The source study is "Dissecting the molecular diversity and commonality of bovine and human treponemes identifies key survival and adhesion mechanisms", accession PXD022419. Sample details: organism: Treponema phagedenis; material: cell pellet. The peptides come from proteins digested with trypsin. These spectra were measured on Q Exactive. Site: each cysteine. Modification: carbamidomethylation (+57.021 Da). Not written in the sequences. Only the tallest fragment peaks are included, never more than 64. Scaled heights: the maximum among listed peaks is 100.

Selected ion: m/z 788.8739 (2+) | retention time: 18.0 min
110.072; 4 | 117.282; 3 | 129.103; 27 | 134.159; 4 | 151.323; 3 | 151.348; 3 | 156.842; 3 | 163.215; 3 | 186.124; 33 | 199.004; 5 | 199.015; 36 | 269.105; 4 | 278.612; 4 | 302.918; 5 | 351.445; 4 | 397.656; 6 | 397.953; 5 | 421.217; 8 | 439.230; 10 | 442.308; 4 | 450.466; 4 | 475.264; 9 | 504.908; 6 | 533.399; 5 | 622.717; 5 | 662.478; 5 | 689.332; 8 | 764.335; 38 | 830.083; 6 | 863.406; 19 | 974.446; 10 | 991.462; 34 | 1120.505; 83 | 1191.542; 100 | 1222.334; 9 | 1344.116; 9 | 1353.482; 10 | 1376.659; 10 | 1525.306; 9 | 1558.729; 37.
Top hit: EAGKAEQVCEAQTR
Estimated probability: 99%
Alternatives: n/a
Modified residues: only the fixed ones
Molecular formula: C62H105N21O25S
Theoretical neutral mass: 1575.7311 Da
Precursor mass error: +1.3 ppm
Matched intensity: 57%
Bonds covered: 7 of 13
Source protein: Triosephosphate isomerase (tpiA, A0A0B7GU76)
Residues: 134-147
Measured neutral mass: 1575.733 Da
Ion assignments: y(4) (475.264); y(6) (764.335); y(7) (863.406); y(8) (991.462); y(9) (1120.505); y(10) (1191.542); y(12) (1376.659); b(5)-H2O (439.230); internal GK (186.124)